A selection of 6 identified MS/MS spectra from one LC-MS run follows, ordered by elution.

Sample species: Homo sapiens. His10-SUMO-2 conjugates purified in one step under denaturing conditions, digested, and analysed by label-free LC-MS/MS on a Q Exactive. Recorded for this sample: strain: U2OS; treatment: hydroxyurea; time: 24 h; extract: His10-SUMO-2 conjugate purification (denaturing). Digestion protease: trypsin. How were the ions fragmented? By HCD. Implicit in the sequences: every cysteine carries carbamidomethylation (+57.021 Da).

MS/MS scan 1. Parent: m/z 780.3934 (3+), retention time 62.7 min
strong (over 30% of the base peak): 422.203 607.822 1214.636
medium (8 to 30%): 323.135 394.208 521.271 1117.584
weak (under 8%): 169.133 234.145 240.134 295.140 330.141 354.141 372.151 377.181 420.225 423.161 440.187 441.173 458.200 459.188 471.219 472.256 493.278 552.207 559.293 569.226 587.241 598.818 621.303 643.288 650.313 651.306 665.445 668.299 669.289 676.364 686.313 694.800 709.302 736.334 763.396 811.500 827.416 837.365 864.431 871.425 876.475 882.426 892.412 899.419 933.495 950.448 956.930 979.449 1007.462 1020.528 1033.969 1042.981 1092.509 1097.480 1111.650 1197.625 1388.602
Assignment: QNPVVEQNSQPPSGLSSNQLSK at M+1 (fairly high, 85%)
Elemental formula: C97H160N30O37 | Order not shown by the fragments: Q1-Q10, S17-L20, S21-K22
Peaks accounted for:
y2: 234.145
b3-17: 323.135
internal-QNS: 330.141
internal-EQN-18: 354.141
internal-EQN: 372.151
b4-17: 422.203
internal-QNSQ: 458.200
internal-VEQN: 471.219
b5-17: 521.271
y11^2+: 559.293
y12-18^2+: 598.818
y12^2+: 607.822
b6-17: 650.313
y6: 676.364
y7: 763.396
y16-18^2+: 827.416
y8: 876.475
b8-17: 892.412
y9: 933.495
b9-17: 979.449
y10: 1020.528
y11: 1117.584
y12-17: 1197.625
y12: 1214.636

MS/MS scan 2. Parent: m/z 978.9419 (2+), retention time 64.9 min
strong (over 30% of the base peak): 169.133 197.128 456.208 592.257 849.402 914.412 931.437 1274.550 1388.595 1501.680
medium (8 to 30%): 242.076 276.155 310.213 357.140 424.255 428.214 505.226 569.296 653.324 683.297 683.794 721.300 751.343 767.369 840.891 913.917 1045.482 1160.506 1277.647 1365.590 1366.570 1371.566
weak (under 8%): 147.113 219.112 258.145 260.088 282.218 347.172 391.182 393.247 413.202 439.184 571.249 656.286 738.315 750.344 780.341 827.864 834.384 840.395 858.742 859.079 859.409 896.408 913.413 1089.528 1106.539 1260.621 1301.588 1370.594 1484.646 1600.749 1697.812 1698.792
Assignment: [+43.0058]-SEPVINNDNPLESNDEK (high, 99%)
Elemental formula: C79H125N23O35 | Mass error: -0.8 ppm | Order not shown by the fragments: none
Peaks accounted for:
y1: 147.113
internal-PV-28: 169.133
internal-PV: 197.128
b2-18: 242.076
y2-18: 258.145
b2: 260.088
y2: 276.155
internal-PVI: 310.213
b3: 357.140
y3: 391.182
internal-PVIN: 424.255
a4: 428.214
b4: 456.208
y4: 505.226
b5: 569.296
y5: 592.257
internal-PVINND: 653.324
internal-PLESND: 656.286
y6: 721.300
y13^2+: 751.343
y7: 834.384
y15-18^2+: 840.395
y15-17^2+: 840.891
y15^2+: 849.402
y16^2+: 913.917
y8-17: 914.412
y8: 931.437
y9: 1045.482
y10: 1160.506
y11: 1274.550
y12-18: 1370.594
y12-17: 1371.566
y12: 1388.595
y13-17: 1484.646
y13: 1501.680
y14: 1600.749
y15: 1697.812

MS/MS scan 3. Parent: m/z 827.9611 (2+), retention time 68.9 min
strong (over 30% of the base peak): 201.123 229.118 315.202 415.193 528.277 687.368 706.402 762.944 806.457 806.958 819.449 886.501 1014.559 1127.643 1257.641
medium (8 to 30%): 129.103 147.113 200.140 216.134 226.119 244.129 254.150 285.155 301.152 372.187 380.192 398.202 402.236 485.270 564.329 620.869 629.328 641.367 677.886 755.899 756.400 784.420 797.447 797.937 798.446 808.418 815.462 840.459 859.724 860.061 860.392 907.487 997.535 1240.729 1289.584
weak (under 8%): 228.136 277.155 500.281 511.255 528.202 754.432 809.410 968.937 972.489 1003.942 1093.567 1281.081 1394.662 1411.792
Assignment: [+43.0058]-SLGNILQAKPTSSPAK (high, 99%)
Elemental formula: C71H123N21O24 | Mass error: +1.6 ppm | Order not shown by the fragments: P10-S12, P14-A15
Peaks accounted for:
y1-18: 129.103
y1: 147.113
y2-18: 200.140
y2-17: 201.123
a2: 216.134
b2-18: 226.119
internal-NI: 228.136
b2: 244.129
internal-LGN: 285.155
b3: 301.152
y3: 315.202
y4: 402.236
b4: 415.193
a5: 500.281
b5-17: 511.255
b5: 528.277
y11^2+: 564.329
y12^2+: 620.869
b6: 641.367
y13^2+: 677.886
y7: 687.368
y14^2+: 706.402
y15-17^2+: 754.432
y15^2+: 762.944
y8-18: 797.447
y8-17: 798.446
y8: 815.462
prec-17^2+: 819.449
b8: 840.459
y9: 886.501
y10-17: 997.535
y10: 1014.559
y11: 1127.643
y12: 1240.729
y14: 1411.792

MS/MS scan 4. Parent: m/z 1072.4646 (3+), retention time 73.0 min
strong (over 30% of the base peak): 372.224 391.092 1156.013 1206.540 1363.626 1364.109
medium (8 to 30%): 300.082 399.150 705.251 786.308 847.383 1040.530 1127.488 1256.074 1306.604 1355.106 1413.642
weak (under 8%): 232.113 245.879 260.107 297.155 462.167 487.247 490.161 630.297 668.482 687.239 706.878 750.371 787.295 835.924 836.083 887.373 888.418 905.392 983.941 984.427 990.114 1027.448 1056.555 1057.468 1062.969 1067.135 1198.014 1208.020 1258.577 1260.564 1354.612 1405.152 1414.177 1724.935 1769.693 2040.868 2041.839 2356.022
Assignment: DDCVNTVTGISSGTDGFRSENDTNWDPQK (fairly high, 90%)
Elemental formula: C131H199N39O54S | Mass error: -0.8 ppm | Order not shown by the fragments: D1-C3, I10-S11, G13-D15, G16-D22, T23-W25, P27-K29
Peaks accounted for:
internal-CV-28: 232.113
internal-CV: 260.107
y3: 372.224
b3: 391.092
a4: 462.167
y4: 487.247
b4: 490.161
b6-18: 687.239
b6: 705.251
b7-18: 786.308
b7-17: 787.295
y14^2+: 847.383
y7: 888.418
y17^2+: 983.941
y18^2+: 1027.448
b10-18: 1057.468
y20^2+: 1127.488
y21^2+: 1156.013
y22-17^2+: 1198.014
y22^2+: 1206.540
y23^2+: 1256.074
y24^2+: 1306.604
y25-18^2+: 1354.612
y25-17^2+: 1355.106
y25^2+: 1363.626

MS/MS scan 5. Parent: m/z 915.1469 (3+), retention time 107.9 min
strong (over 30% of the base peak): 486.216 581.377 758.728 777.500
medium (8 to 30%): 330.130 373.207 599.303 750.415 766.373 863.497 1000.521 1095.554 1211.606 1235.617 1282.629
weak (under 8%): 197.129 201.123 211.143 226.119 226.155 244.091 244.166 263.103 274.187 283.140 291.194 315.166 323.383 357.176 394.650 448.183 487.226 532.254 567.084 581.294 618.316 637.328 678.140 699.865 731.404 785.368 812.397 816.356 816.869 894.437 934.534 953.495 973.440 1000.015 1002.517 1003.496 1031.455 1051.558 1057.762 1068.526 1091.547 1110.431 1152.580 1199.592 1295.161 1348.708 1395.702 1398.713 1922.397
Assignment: [+43.0058]-IAEELPKEPQGIIACCNPVPPLVR (high, 99%)
Elemental formula: C120H199N33O36S2 | Mass error: -0.3 ppm | Order not shown by the fragments: I1-E3, P6-E8, P9-G11, C16-N17, P18-V19, P20-L22, V23-R24
Peaks accounted for:
internal-PV: 197.129
internal-LP: 211.143
internal-PQ: 226.119
internal-PK: 226.155
y2: 274.187
internal-PQG: 283.140
y5^2+: 291.194
internal-AEE: 330.130
b3: 357.176
b4: 486.216
b5-18: 581.294
y5: 581.377
b5: 599.303
b11^2+: 618.316
internal-PKEPQG: 637.328
b13^2+: 731.404
y7: 777.500
b8: 953.495
y9: 1051.558
y10: 1211.606
b11: 1235.617
y11: 1282.629
b12: 1348.708
y12: 1395.702

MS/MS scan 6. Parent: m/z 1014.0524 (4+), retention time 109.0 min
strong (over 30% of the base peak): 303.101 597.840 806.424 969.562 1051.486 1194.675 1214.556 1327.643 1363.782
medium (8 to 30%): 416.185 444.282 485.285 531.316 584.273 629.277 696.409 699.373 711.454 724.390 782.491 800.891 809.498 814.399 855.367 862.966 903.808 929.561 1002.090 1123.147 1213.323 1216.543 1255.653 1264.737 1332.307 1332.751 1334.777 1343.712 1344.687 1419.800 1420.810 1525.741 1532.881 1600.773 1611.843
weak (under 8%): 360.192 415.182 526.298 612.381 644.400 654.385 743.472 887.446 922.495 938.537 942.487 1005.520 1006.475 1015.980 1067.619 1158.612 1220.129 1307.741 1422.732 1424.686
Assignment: VEGEVDPEPVYIPTPSVIEPM[+15.9949]KPLLLPQPEVLSPTVK (fairly high, 90%)
Elemental formula: C187H302N40O57S | Mass error: +3.0 ppm | Order not shown by the fragments: V1-E4, V5-D6, P7-E8, P9-V10, P15-V17, I18-E19, P20-L25, P27-Q28, P29-E30, P34-K37
Peaks accounted for:
internal-PVY: 360.192
b4: 415.182
y4: 444.282
y9^2+: 485.285
y5: 531.316
y11^2+: 597.840
b6: 629.277
y6: 644.400
y12^2+: 654.385
internal-PM[+15.9949]KPLL: 696.409
internal-PEPVYI: 699.373
y7: 743.472
b8: 855.367
y9: 969.562
y18^2+: 1002.090
b10: 1051.486
y20^2+: 1123.147
y11: 1194.675
b11: 1214.556
y23^2+: 1264.737
y12: 1307.741
b12: 1327.643
y25^2+: 1363.782
b13: 1424.686
b14: 1525.741